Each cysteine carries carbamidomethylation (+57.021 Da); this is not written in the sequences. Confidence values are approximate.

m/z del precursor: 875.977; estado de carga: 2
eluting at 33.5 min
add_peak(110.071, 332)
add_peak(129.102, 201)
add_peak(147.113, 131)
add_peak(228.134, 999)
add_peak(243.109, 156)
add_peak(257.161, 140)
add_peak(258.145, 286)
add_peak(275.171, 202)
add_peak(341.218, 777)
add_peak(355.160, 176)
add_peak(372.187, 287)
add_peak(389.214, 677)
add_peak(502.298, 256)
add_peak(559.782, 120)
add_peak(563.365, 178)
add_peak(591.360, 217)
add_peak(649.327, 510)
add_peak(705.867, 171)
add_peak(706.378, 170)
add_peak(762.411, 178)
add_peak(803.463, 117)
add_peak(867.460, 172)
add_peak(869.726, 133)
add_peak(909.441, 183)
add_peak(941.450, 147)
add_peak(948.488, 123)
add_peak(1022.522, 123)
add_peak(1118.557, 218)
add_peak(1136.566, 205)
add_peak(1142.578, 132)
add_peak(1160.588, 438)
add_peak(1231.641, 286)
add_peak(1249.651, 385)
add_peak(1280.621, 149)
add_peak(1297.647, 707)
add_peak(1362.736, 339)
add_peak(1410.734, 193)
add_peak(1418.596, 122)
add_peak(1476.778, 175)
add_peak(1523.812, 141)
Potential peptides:
- VQLLHS[+27.9949]QNTSLINQK (prob. 90%)
Modified residues: formylation on S6
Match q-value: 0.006
Neutral mass: 1749.939 Da
Stretches of unproven order: V1-Q2, S6-N8, T9-S10
What each peak is: y1 147.11; y2 275.17; y3 389.21; y4 502.30; y7 803.46; y10 1160.59; y11 1297.65; y11^2 649.33; y12 1410.73; y12^2 705.87; y13 1523.81; y13^2 762.41; b2 228.13; b3 341.22; b5 591.36; b8 948.49; b10 1136.57; b11 1249.65; b12 1362.74; b13 1476.78; y1-18 129.10; y2-18 257.16; y2-17 258.15; y3-17 372.19; y10-18 1142.58; y11-17 1280.62; b10-18 1118.56; b10-18^2 559.78; b11-18 1231.64; a5 563.37; parent-17^2 867.46; QN internal 243.11; H immonium 110.07

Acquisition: Sample: Homo sapiens. Conditions of this sample: material: right atrium biopsy; clinical group: mitral valve regurgitation; fraction: 4. Protease for the digest: trypsin. The mass spectrometer used was Q Exactive, with HCD as the fragmentation method.